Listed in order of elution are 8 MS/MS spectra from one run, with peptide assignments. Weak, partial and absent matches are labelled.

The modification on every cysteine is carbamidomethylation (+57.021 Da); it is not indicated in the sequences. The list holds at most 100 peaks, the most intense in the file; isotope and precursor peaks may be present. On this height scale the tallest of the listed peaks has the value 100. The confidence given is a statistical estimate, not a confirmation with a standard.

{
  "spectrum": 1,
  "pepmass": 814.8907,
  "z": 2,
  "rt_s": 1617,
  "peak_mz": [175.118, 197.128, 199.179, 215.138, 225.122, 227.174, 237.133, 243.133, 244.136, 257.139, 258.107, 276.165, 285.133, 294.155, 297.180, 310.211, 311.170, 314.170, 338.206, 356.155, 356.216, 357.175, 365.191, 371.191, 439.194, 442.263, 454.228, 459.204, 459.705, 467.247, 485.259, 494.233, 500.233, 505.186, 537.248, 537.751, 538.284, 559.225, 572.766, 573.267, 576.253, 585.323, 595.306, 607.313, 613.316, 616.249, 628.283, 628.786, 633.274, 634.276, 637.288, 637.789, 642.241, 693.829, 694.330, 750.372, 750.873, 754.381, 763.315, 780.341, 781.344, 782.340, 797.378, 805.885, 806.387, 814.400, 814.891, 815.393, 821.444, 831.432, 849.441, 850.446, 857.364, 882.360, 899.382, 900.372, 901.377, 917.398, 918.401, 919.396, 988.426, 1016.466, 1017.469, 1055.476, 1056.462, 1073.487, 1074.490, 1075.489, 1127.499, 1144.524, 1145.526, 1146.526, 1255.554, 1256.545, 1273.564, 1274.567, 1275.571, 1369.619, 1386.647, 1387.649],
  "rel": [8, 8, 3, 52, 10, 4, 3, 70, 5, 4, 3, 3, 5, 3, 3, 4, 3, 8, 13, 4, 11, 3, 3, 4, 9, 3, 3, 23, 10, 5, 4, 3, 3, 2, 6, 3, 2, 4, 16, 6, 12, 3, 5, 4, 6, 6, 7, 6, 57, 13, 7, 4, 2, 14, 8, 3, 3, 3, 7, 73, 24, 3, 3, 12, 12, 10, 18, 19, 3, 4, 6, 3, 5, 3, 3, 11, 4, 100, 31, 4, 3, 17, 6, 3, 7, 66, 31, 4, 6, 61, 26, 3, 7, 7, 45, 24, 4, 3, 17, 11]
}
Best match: ELLEAGVHFGHM[Dioxidation]TR
Match probability: 90%
Molecular formula: C70H109N21O22S
Explained intensity: 94%
Source protein: Small ribosomal subunit protein uS2 (rpsB, A5FJG9)
Protein positions: 9-22
Species: Flavobacterium johnsoniae
Precursor neutral mass: 1627.767 Da
Peak identities:
mz,ion
175.118,y1+
199.179,int. LL-CO
215.138,a2+
225.122,b2-H2O+
227.174,int. LL
237.133,int. VH
243.133,b2+
244.136,b2+ 13C
257.139,int. HF-CO
258.107,int. EAG
276.165,y2+
285.133,int. HF
294.155,int. GVH
314.170,int. LEA
338.206,b3-H2O+
356.216,b3+
357.175,int. EAGV
365.191,int. AGVH
371.191,int. LEAG
439.194,y3+
459.204,y7++
459.705,y7++ 13C
467.247,b4-H2O+
485.259,b4+
505.186,int. FGHM[Dioxidation]
537.248,y9++
537.751,y9++ 13C
538.284,b5-H2O+
559.225,y4-NH3+
572.766,y10++
573.267,y10++ 13C
576.253,y4+
585.323,a6+
595.306,b6-H2O+
613.316,b6+
616.249,y5-NH3+
628.283,y11-H2O++
628.786,y11-H2O++ 13C
633.274,y5+
634.276,y5+ 13C
637.288,y11++
637.789,y11++ 13C
693.829,y12++
694.330,y12++ 13C
750.372,y13++
750.873,y13++ 13C
763.315,y6-NH3+
780.341,y6+
781.344,y6+ 13C
782.340,y6+ 13C2
805.885,p-H2O++
806.387,p-H2O++ 13C
814.891,p++
815.393,p++ 13C
821.444,a8+
831.432,b8-H2O+
849.441,b8+
850.446,b8+ 13C
899.382,y7-H2O+
900.372,y7-NH3+
901.377,y7-NH3+ 13C
917.398,y7+
918.401,y7+ 13C
1016.466,y8+
1017.469,y8+ 13C
1055.476,y9-H2O+
1056.462,y9-NH3+
1073.487,y9+
1074.490,y9+ 13C
1075.489,y9+ 13C2
1127.499,y10-NH3+
1144.524,y10+
1145.526,y10+ 13C
1146.526,y10+ 13C2
1255.554,y11-H2O+
1273.564,y11+
1274.567,y11+ 13C
1275.571,y11+ 13C2
1369.619,y12-NH3+
1386.647,y12+
1387.649,y12+ 13C

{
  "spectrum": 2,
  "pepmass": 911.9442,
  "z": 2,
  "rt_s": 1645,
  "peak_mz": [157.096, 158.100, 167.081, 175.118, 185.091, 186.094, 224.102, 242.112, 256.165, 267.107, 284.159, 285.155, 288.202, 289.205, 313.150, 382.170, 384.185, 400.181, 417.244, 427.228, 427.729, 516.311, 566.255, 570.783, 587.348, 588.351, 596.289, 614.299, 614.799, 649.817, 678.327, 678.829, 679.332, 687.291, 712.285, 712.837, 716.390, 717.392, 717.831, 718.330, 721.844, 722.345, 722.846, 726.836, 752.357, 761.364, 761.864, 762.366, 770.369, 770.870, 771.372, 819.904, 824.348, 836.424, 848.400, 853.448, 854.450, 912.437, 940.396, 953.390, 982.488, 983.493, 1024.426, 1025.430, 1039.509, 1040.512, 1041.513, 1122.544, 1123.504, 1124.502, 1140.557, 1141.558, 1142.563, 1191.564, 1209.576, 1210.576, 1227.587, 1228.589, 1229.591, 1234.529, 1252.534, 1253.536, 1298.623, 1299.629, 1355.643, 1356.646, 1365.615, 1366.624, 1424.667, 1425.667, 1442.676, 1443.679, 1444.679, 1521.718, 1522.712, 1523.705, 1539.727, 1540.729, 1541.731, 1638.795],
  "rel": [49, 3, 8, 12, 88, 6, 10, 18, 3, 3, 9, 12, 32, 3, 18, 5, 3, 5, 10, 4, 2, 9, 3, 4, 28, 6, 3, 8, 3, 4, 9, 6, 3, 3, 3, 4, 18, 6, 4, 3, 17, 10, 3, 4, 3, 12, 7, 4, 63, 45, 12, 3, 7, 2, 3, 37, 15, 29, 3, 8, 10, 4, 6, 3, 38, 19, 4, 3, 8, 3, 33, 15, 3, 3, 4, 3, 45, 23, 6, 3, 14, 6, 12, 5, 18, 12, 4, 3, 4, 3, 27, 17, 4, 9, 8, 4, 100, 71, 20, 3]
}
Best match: [Acetyl]-AAVPSGASTGEHEAVELR
Match probability: 85%
Molecular formula: C76H123N23O29
Explained intensity: 88%
Source protein: Enolase (eno, A5FN12)
Protein positions: 35-52
Species: Flavobacterium johnsoniae
Precursor neutral mass: 1821.874 Da
Peak identities:
mz,ion
157.096,a2+
158.100,a2+ 13C
167.081,b2-H2O+
175.118,y1+
185.091,b2+
186.094,b2+ 13C
224.102,int. PSG-H2O
242.112,int. PSG
256.165,a3+
267.107,int. EH
284.159,b3+
288.202,y2+
289.205,y2+ 13C
313.150,int. PSGA
400.181,int. PSGAS
417.244,y3+
516.311,y4+
570.783,y10++
587.348,y5+
588.351,y5+ 13C
614.299,y11++
614.799,y11++ 13C
649.817,y12++
678.327,y13++
678.829,y13++ 13C
679.332,y13++ 13C2
712.837,y14-H2O++
716.390,y6+
717.392,y6+ 13C
721.844,y14++
722.345,y14++ 13C
722.846,y14++ 13C2
761.364,y15-H2O++
761.864,y15-H2O++ 13C
762.366,y15-H2O++ 13C2
770.369,y15++
770.870,y15++ 13C
771.372,y15++ 13C2
819.904,y16++
836.424,y7-NH3+
853.448,y7+
854.450,y7+ 13C
982.488,y8+
983.493,y8+ 13C
1039.509,y9+
1040.512,y9+ 13C
1041.513,y9+ 13C2
1122.544,y10-H2O+
1140.557,y10+
1141.558,y10+ 13C
1142.563,y10+ 13C2
1209.576,y11-H2O+
1210.576,y11-H2O+ 13C
1227.587,y11+
1228.589,y11+ 13C
1229.591,y11+ 13C2
1298.623,y12+
1299.629,y12+ 13C
1355.643,y13+
1356.646,y13+ 13C
1424.667,y14-H2O+
1425.667,y14-H2O+ 13C
1442.676,y14+
1443.679,y14+ 13C
1444.679,y14+ 13C2
1521.718,y15-H2O+
1522.712,y15-H2O+ 13C
1523.705,y15-H2O+ 13C2
1539.727,y15+
1540.729,y15+ 13C
1541.731,y15+ 13C2
1638.795,y16+

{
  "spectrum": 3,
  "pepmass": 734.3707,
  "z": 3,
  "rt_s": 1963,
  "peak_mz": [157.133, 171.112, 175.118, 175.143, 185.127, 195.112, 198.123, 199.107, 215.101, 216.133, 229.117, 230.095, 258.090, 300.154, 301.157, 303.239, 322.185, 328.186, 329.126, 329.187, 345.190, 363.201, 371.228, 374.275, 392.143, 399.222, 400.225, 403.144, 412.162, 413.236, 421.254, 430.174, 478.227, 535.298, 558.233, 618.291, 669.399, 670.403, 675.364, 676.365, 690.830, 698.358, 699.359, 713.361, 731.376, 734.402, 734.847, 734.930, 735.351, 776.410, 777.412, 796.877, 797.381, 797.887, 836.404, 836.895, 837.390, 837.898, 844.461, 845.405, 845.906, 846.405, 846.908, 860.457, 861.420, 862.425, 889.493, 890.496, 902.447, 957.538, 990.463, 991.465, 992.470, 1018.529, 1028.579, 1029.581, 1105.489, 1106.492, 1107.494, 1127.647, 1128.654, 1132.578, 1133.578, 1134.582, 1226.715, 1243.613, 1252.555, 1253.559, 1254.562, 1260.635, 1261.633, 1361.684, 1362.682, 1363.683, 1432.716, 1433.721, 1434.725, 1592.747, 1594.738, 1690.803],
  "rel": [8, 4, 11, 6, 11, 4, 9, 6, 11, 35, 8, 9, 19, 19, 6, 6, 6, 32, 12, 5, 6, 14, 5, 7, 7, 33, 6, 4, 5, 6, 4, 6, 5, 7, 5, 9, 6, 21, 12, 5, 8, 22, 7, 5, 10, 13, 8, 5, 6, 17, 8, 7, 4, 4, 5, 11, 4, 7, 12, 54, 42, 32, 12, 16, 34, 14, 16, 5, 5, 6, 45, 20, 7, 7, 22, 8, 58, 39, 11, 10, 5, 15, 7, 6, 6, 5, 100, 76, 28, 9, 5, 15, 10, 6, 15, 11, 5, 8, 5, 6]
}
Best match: VDIAIPCATQNELTGEDAKK[Dimethyl]
Match probability: 80%
Not ruled out: VDIAIPCATQNELTGEDAK[Dimethyl]K [10%]
Source protein: Glutamate dehydrogenase (Fjoh_0708, A5FM33)
Protein positions: 314-333
Species: Flavobacterium johnsoniae
Precursor neutral mass: 2200.090 Da
Peak identities for the leading candidate:
mz,ion
157.133,y1-H2O+
175.143,y1+
215.101,b2+
300.154,int. DIA
301.157,int. DIA 13C
303.239,y2+
328.186,b3+
329.126,int. PCA
329.187,b3+ 13C
371.228,a4+
374.275,y3+
399.222,b4+
400.225,b4+ 13C
403.144,int. TGED
413.236,int. DIAI
430.174,int. PCAT
558.233,int. PCATQ
675.364,y6+
676.365,y6+ 13C
776.410,y7+
777.412,y7+ 13C
796.877,y14++
797.381,y14++ 13C
797.887,y14++ 13C2
836.404,y15-H2O++
836.895,y15-NH3++
837.390,y15-NH3++ 13C
837.898,y15-NH3++ 13C2
845.405,y15++
845.906,y15++ 13C
846.405,y15++ 13C2
846.908,y15++ 13C3
889.493,y8+
890.496,y8+ 13C
1018.529,y9+
1132.578,y10+
1133.578,y10+ 13C
1134.582,y10+ 13C2
1243.613,y11-NH3+
1260.635,y11+
1261.633,y11+ 13C
1361.684,y12+
1362.682,y12+ 13C
1363.683,y12+ 13C2
1432.716,y13+
1433.721,y13+ 13C
1434.725,y13+ 13C2
1592.747,y14+

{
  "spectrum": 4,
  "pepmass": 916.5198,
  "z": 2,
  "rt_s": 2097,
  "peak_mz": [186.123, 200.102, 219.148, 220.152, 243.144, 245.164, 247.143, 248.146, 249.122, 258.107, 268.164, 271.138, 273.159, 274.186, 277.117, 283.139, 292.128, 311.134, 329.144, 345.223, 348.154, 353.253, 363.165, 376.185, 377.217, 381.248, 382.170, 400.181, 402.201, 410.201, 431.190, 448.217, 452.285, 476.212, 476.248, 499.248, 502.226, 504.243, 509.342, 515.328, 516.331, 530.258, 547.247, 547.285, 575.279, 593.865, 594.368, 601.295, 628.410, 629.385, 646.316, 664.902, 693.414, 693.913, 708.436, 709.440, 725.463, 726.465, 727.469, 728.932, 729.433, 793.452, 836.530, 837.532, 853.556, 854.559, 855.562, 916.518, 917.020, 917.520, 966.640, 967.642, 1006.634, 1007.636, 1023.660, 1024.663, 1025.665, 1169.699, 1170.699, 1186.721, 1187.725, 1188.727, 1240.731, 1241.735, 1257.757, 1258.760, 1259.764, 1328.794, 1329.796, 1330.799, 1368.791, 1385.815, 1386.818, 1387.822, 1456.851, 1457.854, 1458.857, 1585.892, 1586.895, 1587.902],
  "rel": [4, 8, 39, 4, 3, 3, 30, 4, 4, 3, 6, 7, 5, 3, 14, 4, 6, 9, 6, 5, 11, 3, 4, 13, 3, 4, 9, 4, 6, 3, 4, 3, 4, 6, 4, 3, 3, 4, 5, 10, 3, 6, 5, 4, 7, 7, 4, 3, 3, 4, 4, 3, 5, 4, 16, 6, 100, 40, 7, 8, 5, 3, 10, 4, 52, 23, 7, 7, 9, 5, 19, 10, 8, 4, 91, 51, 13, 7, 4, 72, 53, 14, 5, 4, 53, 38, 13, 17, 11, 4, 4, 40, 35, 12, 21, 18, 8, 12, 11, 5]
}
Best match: VFEAGAAYGIKPIGLAAR[Dimethyl]
Match probability: 90%
Molecular formula: C86H138N22O22
Explained intensity: 93%
Source protein: Aminomethyltransferase (gcvT, A5FGS9)
Protein positions: 210-227
Species: Flavobacterium johnsoniae
Precursor neutral mass: 1831.025 Da
Peak identities:
mz,ion
186.123,y1-NH3+
200.102,int. AGA
219.148,a2+
220.152,a2+ 13C
247.143,b2+
248.146,b2+ 13C
249.122,int. FE-CO
258.107,int. EAG
268.164,int. PIG
271.138,int. AGAA
274.186,y2+
277.117,int. FE
292.128,int. AYG
329.144,int. EAGA
345.223,y3+
348.154,int. FEA
363.165,int. GAAY
376.185,b3+
381.248,int. PIGL
452.285,int. PIGLA
476.248,a5+
504.243,b5+
515.328,y5+
516.331,y5+ 13C
547.285,a6+
575.279,b6+
593.865,y11++
594.368,y11++ 13C
628.410,y6+
629.385,y12++
646.316,b7+
664.902,y13++
693.414,y14++
693.913,y14++ 13C
708.436,y7-NH3+
709.440,y7-NH3+ 13C
725.463,y7+
726.465,y7+ 13C
727.469,y7+ 13C2
728.932,y15++
729.433,y15++ 13C
793.452,y16++
836.530,y8-NH3+
837.532,y8-NH3+ 13C
853.556,y8+
854.559,y8+ 13C
855.562,y8+ 13C2
916.518,p++
917.020,p++ 13C
917.520,p++ 13C2
966.640,y9+
967.642,y9+ 13C
1006.634,y10-NH3+
1007.636,y10-NH3+ 13C
1023.660,y10+
1024.663,y10+ 13C
1025.665,y10+ 13C2
1169.699,y11-NH3+
1170.699,y11-NH3+ 13C
1186.721,y11+
1187.725,y11+ 13C
1188.727,y11+ 13C2
1240.731,y12-NH3+
1241.735,y12-NH3+ 13C
1257.757,y12+
1258.760,y12+ 13C
1259.764,y12+ 13C2
1328.794,y13+
1329.796,y13+ 13C
1330.799,y13+ 13C2
1368.791,y14-NH3+
1385.815,y14+
1386.818,y14+ 13C
1387.822,y14+ 13C2
1456.851,y15+
1457.854,y15+ 13C
1458.857,y15+ 13C2
1585.892,y16+
1586.895,y16+ 13C
1587.902,y16+ 13C2

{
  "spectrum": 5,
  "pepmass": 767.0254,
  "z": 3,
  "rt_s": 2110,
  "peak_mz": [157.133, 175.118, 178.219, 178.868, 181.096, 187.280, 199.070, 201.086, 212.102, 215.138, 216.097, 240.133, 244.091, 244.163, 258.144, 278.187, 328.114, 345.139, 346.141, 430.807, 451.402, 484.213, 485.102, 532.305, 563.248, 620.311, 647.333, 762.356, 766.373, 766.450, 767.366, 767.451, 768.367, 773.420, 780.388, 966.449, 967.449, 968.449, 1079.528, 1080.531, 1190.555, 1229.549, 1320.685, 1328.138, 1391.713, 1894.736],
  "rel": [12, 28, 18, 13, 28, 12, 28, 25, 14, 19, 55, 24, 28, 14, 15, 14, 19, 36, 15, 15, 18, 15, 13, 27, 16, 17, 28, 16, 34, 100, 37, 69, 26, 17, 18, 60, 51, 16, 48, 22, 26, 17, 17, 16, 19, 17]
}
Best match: TNEVDGYEALQLGFDDKNE[Methyl]K
Match probability: 30%
Not ruled out: TNEVDGYEALQLGFDDK[Methyl]NEK [5%]
Precursor neutral mass: 2298.054 Da
Peak identities for the leading candidate:
mz,ion
199.070,b2-NH3+
201.086,int. EA
216.097,b2+
244.091,int. NE
258.144,y4-NH3++
328.114,b3-NH3+
345.139,b3+
346.141,b3+ 13C
532.305,y4+
647.333,y5+
762.356,y6+
966.449,y8+
967.449,y8+ 13C
968.449,y8+ 13C2
1079.528,y9+
1080.531,y9+ 13C
1190.555,y10-NH3+
1320.685,y11+
1391.713,y12+

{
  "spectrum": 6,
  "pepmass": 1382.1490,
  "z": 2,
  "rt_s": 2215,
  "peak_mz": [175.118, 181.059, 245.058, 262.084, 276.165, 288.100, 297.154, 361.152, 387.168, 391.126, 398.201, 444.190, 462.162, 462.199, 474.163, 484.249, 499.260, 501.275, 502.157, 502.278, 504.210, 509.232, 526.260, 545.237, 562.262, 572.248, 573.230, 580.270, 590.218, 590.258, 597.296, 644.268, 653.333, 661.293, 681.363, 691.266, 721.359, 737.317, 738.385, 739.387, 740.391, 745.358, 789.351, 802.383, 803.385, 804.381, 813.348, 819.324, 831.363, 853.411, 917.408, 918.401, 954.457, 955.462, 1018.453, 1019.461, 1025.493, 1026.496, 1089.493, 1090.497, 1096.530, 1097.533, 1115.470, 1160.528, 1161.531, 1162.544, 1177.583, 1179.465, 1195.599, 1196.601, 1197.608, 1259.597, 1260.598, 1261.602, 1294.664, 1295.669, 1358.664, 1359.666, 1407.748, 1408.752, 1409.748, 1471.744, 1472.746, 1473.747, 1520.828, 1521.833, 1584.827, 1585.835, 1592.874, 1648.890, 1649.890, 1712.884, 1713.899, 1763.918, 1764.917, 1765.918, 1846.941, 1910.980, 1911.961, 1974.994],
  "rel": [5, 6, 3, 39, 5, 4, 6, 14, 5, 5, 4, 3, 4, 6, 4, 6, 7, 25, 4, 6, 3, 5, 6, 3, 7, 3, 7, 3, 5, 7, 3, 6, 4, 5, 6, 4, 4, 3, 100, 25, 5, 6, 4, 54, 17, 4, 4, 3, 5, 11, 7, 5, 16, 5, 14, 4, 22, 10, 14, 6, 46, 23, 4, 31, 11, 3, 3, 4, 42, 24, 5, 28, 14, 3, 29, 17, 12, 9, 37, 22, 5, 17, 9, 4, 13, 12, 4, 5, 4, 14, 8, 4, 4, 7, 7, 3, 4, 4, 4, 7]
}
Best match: NMVTGAAQM[Dioxidation]DGAILVVAATDGPM[Oxidation]PQTR
Match probability: 80%
Not ruled out: NM[Dioxidation]VTGAAQMDGAILVVAATDGPM[Oxidation]PQTR [10%]
Source protein: Elongation factor Tu (tuf, A5FIJ9)
Protein positions: 91-117
Species: Flavobacterium johnsoniae
Precursor neutral mass: 2762.283 Da
Peak identities for the leading candidate:
mz,ion
175.118,y1+
276.165,y2+
484.249,y4-NH3+
501.275,y4+
502.278,y4+ 13C
681.363,y6-CH4SO+
738.385,y7-CH4SO+
739.387,y7-CH4SO+ 13C
740.391,y7-CH4SO+ 13C2
745.358,y6+
802.383,y7+
803.385,y7+ 13C
804.381,y7+ 13C2
853.411,y8-CH4SO+
917.408,y8+
954.457,y9-CH4SO+
955.462,y9-CH4SO+ 13C
1018.453,y9+
1019.461,y9+ 13C
1025.493,y10-CH4SO+
1026.496,y10-CH4SO+ 13C
1089.493,y10+
1090.497,y10+ 13C
1096.530,y11-CH4SO+
1097.533,y11-CH4SO+ 13C
1160.528,y11+
1161.531,y11+ 13C
1162.544,y11+ 13C2
1179.465,b12+
1195.599,y12-CH4SO+
1196.601,y12-CH4SO+ 13C
1197.608,y12-CH4SO+ 13C2
1259.597,y12+
1260.598,y12+ 13C
1261.602,y12+ 13C2
1294.664,y13-CH4SO+
1295.669,y13-CH4SO+ 13C
1358.664,y13+
1359.666,y13+ 13C
1407.748,y14-CH4SO+
1408.752,y14-CH4SO+ 13C
1409.748,y14-CH4SO+ 13C2
1471.744,y14+
1472.746,y14+ 13C
1473.747,y14+ 13C2
1520.828,y15-CH4SO+
1521.833,y15-CH4SO+ 13C
1584.827,y15+
1585.835,y15+ 13C
1648.890,y17-CH4SO+
1649.890,y17-CH4SO+ 13C
1712.884,y17+
1713.899,y17+ 13C
1763.918,y18-CH4SO+
1764.917,y18-CH4SO+ 13C
1765.918,y18-CH4SO+ 13C2

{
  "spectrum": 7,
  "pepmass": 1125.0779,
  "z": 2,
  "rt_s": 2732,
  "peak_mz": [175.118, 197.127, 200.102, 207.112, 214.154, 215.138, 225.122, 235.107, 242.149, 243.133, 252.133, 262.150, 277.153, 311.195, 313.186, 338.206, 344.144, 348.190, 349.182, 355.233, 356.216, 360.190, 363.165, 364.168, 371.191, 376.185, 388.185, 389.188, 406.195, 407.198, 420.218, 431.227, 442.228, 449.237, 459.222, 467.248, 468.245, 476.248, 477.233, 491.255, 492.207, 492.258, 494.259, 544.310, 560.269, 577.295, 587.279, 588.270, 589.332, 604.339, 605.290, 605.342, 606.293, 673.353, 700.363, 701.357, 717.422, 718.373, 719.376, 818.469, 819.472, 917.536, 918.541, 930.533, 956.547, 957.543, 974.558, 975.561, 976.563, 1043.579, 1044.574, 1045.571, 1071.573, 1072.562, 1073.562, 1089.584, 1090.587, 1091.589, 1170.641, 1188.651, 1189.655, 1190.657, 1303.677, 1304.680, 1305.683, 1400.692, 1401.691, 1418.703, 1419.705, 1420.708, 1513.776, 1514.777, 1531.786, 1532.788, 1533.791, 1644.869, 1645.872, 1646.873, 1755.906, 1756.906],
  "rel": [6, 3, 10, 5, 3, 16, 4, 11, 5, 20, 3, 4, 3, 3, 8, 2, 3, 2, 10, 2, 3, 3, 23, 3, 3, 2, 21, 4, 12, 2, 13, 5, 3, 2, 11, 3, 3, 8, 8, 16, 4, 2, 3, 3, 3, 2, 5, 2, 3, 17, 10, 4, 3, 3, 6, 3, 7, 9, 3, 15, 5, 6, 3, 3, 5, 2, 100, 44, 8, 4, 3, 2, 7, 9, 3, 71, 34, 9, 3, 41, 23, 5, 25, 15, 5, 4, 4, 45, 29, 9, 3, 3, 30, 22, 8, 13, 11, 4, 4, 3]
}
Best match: EIYAQLIDDVN[Deamidated]GVTILAASSR
Match probability: 99%
Molecular formula: C98H161N25O35
Explained intensity: 93%
Source protein: Large ribosomal subunit protein uL18 (rplR, A5FN05)
Protein positions: 37-57
Species: Flavobacterium johnsoniae
Precursor neutral mass: 2248.141 Da
Peak identities:
mz,ion
175.118,y1+
200.102,int. AQ
207.112,int. YA-CO
214.154,int. QL-CO
215.138,a2+
225.122,b2-H2O+
235.107,int. YA
242.149,int. QL
243.133,b2+
262.150,y2+
277.153,int. IY
313.186,int. AQL
344.144,int. IDD
348.190,int. IYA
349.182,y3+
355.233,int. QLI
363.165,int. YAQ
364.168,int. YAQ 13C
371.191,int. VN[Deamidated]GV
388.185,b3-H2O+
389.188,b3-H2O+ 13C
406.195,b3+
407.198,b3+ 13C
420.218,y4+
449.237,a4+
459.222,b4-H2O+
476.248,int. IYAQ
477.233,b4+
491.255,y5+
492.258,y5+ 13C
577.295,a5+
587.279,b5-H2O+
604.339,y6+
605.290,b5+
605.342,y6+ 13C
606.293,b5+ 13C
700.363,b6-H2O+
717.422,y7+
718.373,b6+
719.376,b6+ 13C
818.469,y8+
819.472,y8+ 13C
917.536,y9+
918.541,y9+ 13C
956.547,y10-H2O+
957.543,y10-H2O+ 13C
974.558,y10+
975.561,y10+ 13C
976.563,y10+ 13C2
1071.573,y11-H2O+
1072.562,y11-NH3+
1073.562,y11-NH3+ 13C
1089.584,y11+
1090.587,y11+ 13C
1091.589,y11+ 13C2
1170.641,y12-H2O+
1188.651,y12+
1189.655,y12+ 13C
1190.657,y12+ 13C2
1303.677,y13+
1304.680,y13+ 13C
1305.683,y13+ 13C2
1400.692,y14-H2O+
1401.691,y14-H2O+ 13C
1418.703,y14+
1419.705,y14+ 13C
1420.708,y14+ 13C2
1513.776,y15-H2O+
1514.777,y15-H2O+ 13C
1531.786,y15+
1532.788,y15+ 13C
1533.791,y15+ 13C2
1644.869,y16+
1645.872,y16+ 13C
1646.873,y16+ 13C2
1755.906,y17-NH3+
1756.906,y17-NH3+ 13C

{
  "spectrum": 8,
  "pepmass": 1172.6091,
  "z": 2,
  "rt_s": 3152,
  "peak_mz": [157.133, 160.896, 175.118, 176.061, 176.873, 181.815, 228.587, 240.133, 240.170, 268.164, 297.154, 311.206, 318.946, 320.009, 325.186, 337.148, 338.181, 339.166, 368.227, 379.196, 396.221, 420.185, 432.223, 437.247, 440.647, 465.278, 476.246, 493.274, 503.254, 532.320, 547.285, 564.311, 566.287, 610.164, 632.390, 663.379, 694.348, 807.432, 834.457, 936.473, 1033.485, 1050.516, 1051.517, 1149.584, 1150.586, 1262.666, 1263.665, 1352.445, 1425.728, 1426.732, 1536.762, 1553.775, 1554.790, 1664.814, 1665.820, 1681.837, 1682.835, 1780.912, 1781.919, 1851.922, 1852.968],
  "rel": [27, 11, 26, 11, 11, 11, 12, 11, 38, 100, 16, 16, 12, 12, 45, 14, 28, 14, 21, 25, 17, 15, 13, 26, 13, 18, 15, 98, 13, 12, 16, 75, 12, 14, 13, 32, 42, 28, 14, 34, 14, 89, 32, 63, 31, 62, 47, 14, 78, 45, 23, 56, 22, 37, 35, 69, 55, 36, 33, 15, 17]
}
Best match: [Delta:H(2)C(2)]-IQGPAAVQQYLVNEIQEVYR
Match probability: 75%
Precursor neutral mass: 2343.204 Da
Peak identities:
mz,ion
175.118,y1+
240.133,int. PAA
240.170,a2+
268.164,b2+
297.154,int. GPAA
325.186,b3+
338.181,y2+
420.185,int. QQY
437.247,y3+
465.278,a5+
476.246,b5-NH3+
493.274,b5+
547.285,b6-NH3+
564.311,b6+
566.287,y4+
663.379,b7+
694.348,y5+
807.432,y6+
936.473,y7+
1033.485,y8-NH3+
1050.516,y8+
1051.517,y8+ 13C
1149.584,y9+
1150.586,y9+ 13C
1262.666,y10+
1263.665,y10+ 13C
1425.728,y11+
1426.732,y11+ 13C
1536.762,y12-NH3+
1553.775,y12+
1554.790,y12+ 13C
1664.814,y13-NH3+
1665.820,y13-NH3+ 13C
1681.837,y13+
1682.835,y13+ 13C
1780.912,y14+
1781.919,y14+ 13C

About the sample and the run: The analysed material came from Flavobacterium johnsoniae UW101. The digest was prepared with trypsin. Spectrometer: Orbitrap Fusion Lumos.